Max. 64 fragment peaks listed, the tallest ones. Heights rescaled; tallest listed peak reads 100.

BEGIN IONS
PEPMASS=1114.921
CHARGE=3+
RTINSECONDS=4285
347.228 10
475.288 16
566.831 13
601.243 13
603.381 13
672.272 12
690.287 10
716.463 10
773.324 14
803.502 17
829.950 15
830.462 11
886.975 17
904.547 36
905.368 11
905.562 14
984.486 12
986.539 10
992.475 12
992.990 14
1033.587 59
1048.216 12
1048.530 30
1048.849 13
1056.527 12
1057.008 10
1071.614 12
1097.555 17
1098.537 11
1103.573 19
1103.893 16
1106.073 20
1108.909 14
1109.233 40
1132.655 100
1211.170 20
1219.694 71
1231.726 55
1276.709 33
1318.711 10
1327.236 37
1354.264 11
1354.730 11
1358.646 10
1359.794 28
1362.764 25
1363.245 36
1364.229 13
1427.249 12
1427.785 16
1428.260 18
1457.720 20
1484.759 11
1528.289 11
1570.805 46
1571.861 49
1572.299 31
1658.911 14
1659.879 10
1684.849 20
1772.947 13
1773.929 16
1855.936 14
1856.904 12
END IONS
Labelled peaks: 347.228 y3 +TVK; 475.288 y4 +Q; 603.381 y5 +K; 716.463 y6 +L; 803.502 y7 +S; 904.547 y8 +T; 1033.587 y9 +E; 1132.655 y10 +V; 566.831 y10²⁺; 1231.726 y11 +V; 1359.794 y12 +Q; 1658.911 y15 +GNQ; 829.950 y15²⁺; 1772.947 y16 +N; 886.975 y16²⁺; 1219.694 y22²⁺; 1276.709 y23²⁺ +N; 1327.236 y24²⁺ +T; 1362.764 y25²⁺ +A; 1427.249 y26²⁺ +E; 1484.759 y27²⁺ +D; 1528.289 y28²⁺ +S; 1048.216 y29³⁺ +S; 690.287 b7; 905.368 b9 +TN; 1358.646 b13; 1457.720 b14 +V; 1570.805 b15 +L; 1684.849 b16 +N; 1855.936 b18 +GN; 992.475 b19²⁺ +Q; 1056.527 b20²⁺ +Q; 1106.073 b21²⁺ +V; 1211.170 y22-NH3²⁺; 1318.711 y24-NH3²⁺; 1354.264 y25-NH3²⁺; 601.243 b6-H2O; 672.272 b7-H2O; 773.324 b8-H2O; 1097.555 b21-NH3²⁺; 1108.909 prec-H2O³⁺; 1109.233 prec-NH3³⁺
Peptide matches:
1. SLSSDEATNPISRVLNGNQQVVETSLKQTVK	99%
Modifications: none | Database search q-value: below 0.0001 | Protein: FMR1-interacting protein NUFIP2 (Nufip2, Q5F2E7) | Residues: 111-141 | Precursor neutral mass: 3341.741 Da | Order taken from the database: S1-L2, P10-R13, G17-N18, T29-K31

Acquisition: Organism(s): Mus musculus. Recorded for this sample: strain: NRAS-mutated mouse melanoma cells; material: cultured melanoma cells; medium: HAM F-12 with 10% fetal bovine serum; extract: anti-ARAF immunoprecipitation, on-bead tryptic digest. Peptides were produced with trypsin as the protease. Fragment spectra were generated by HCD and measured on Q Exactive HF-X.